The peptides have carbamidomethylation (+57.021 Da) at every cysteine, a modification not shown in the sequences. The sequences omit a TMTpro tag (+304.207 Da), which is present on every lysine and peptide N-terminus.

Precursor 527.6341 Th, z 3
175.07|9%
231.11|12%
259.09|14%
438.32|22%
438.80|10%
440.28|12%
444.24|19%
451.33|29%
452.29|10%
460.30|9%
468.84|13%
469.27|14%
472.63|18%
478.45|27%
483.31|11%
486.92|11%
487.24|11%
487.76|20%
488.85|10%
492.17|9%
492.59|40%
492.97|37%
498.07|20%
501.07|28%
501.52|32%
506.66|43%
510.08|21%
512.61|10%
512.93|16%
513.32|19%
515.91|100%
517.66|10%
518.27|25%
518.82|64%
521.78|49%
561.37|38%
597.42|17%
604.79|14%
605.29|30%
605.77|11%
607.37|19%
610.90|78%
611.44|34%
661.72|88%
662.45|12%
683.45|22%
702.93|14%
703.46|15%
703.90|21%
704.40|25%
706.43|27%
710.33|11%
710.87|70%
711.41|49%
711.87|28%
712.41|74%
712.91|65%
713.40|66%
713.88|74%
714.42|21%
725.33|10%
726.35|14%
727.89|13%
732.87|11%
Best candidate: RPSTEVFVWR
How sure: 99%
Monoisotopic mass: 1579.8796 Da; Precursor error: +0.6 ppm; Explained intensity: 16%; Backbone bonds with an ion: 7 of 9; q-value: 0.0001
Fragment annotation: 175.07 [y1] | 438.32 [b5(2+)] | 460.30 [y3] | 468.84 [y7(2+)] | 487.76 [b6(2+)] | 512.61 [y8(2+)] | 521.78 [parent-H2O(3+)] | 607.37 [y4] | 610.90 [b8(2+)] | 703.90 [b9(2+)] | 706.43 [y5]

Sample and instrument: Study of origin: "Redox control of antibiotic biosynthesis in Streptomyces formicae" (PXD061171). The origin of the sample is Streptomyces formicae. Sample details: material: whole-cell biomass; medium: SFM agar; time: 5 days growth. The protease used was trypsin. How were the spectra acquired? On Orbitrap Eclipse, using CID. Fragment tolerance: 0.5 m/z.